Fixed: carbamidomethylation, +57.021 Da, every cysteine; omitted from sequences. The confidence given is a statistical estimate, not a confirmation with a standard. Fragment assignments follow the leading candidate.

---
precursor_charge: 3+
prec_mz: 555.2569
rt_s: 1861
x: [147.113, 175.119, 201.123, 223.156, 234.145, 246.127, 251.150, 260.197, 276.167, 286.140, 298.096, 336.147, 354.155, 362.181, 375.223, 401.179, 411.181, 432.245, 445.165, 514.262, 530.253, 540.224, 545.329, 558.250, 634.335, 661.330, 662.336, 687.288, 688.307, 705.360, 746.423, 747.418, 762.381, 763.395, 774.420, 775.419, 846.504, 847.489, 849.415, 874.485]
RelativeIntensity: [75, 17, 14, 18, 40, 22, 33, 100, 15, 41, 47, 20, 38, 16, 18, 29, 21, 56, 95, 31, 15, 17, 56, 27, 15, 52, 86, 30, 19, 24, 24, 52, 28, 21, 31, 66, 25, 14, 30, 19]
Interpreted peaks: {"y1": 147.113, "y2": 260.197, "y3": 375.223, "y4": 432.245, "y5": 545.329, "y6": 705.360, "y7": 762.381, "y8": 849.415, "b3": 445.165, "b4": 558.250, "b5": 687.288, "a4": 530.253, "LGD internal": 286.140, "CHL internal": 411.181, "CHLE internal": 540.224}
Peptide call: FCHLEQSGCLGDLK (confidence 99%)
Theoretical neutral mass: 1662.7494 Da
Precursor mass error: -0.3 ppm
Intensity explained: 45%
Protein match: Histidine biosynthesis trifunctional protein (MMYC01_200624, A0A175WIR1)
Protein's organism: Madurella mycetomatis
Neutral mass: 1662.749 Da
Residues whose order the peaks leave open: F1-H3
Likely interfering peptide: REDLFIVSK/2 at m/z 553.81, with y2 234.145, b3 401.179, b4 514.262, b5 661.330, b6 774.420

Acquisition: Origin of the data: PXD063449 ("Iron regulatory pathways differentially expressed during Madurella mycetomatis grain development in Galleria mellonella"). The specimen is from Madurella mycetomatis. Madurella mycetomatis grain formation was studied in a Galleria mellonella larval infection model by transcriptomics. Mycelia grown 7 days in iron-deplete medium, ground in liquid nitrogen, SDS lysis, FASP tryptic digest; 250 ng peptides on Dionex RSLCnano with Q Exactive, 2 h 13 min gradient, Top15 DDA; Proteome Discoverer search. Experimental condition: strain: MM55; material: mycelia; treatment: iron limitation; time: 7 days; medium: iron-deplete yeast nitrogen base with glucose and glutamine, pH 6.5; extract: SDS lysate, FASP tryptic digest. Cleavage enzyme: trypsin. Instrument used: Q Exactive. Fragmentation used: HCD.